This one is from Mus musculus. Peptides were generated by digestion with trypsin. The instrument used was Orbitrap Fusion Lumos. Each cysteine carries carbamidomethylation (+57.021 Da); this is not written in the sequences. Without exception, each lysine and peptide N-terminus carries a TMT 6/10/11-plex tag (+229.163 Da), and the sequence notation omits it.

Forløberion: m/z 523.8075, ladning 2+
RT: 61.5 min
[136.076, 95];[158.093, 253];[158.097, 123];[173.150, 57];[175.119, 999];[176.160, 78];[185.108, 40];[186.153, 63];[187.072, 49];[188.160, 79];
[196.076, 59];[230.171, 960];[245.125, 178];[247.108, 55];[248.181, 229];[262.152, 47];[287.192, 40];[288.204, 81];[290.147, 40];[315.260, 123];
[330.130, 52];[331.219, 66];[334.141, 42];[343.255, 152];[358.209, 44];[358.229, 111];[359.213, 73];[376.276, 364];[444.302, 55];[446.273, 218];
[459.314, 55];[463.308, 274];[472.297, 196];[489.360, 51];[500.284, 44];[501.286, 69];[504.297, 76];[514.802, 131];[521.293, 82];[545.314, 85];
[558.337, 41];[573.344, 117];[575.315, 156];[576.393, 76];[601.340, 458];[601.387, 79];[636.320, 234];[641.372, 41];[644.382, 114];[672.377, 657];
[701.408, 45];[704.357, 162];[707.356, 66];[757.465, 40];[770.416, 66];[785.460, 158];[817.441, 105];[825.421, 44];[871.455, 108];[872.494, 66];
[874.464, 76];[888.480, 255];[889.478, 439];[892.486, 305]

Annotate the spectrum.
ion	m/z
y1 +R	175.12
y2 +S	262.15
y4 +AL	446.27
y5 +E	575.32
y6 +E	704.36
b1 +L	343.26
b2 +E	472.30
b3 +E	601.34
b4 +A	672.38
b5 +L	785.46
b6 +S	872.49
y1-NH3	158.09
y2-NH3	245.13
y3-NH3	358.21
a1	315.26
a2	444.30
a3	573.34
a4	644.38
a5	757.47
precursor-H2O²⁺	514.80
int(EEA)	330.13
whole tag	230.17

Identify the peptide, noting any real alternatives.
LEEALSR (prob. 99%)
Probable co-eluting peptide: GAYDAQGTLSK, charge 3, m/z 523.63; its peaks: b2 358.23, y1 376.28, y2 463.31, b3 521.29, y3 576.39, b4 636.32, b5 707.36